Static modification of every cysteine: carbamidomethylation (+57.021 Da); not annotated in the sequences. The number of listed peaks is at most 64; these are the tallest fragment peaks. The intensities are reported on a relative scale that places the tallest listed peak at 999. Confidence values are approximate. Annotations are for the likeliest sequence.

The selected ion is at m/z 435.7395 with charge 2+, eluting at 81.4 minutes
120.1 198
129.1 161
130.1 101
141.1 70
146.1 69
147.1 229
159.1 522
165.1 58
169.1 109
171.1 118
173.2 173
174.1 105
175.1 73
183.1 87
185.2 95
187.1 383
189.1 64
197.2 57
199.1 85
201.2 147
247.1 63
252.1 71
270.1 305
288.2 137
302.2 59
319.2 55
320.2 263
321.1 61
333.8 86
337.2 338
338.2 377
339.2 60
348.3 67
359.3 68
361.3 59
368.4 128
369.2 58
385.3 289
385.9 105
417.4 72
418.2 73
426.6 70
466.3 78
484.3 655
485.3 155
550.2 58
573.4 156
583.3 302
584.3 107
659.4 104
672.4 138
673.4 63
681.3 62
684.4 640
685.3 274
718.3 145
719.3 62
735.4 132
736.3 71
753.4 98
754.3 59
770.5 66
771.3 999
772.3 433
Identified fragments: 120.1 = Imm-F | 129.1 = y1-H2O | 147.1 = y1 | 159.1 = a2 | 169.1 = b2-H2O | 187.1 = b2 | 270.1 = b3-H2O | 288.2 = b3 | 319.2 = y2-H2O | 320.2 = y2-NH3 | 337.2 = y2 | 359.3 = a4 | 466.3 = y3-H2O | 484.3 = y3 | 485.3 = y3 iso1 | 583.3 = y4 | 584.3 = y4 iso1 | 684.4 = y5 | 685.3 = y5 iso1 | 771.3 = y6 | 772.3 = y6 iso1
Top hit: VSTVFW(+3.99)K, probability 90%
Formula: C42H63N9O11 | Monoisotopic mass: 869.4647 Da | Matched intensity: 60%

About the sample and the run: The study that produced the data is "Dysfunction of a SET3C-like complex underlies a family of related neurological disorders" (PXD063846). This one is from Mus musculus. Digestion protease: trypsin. Fragmentation type: HCD. MS2 resolution: low (0.5 m/z tolerance).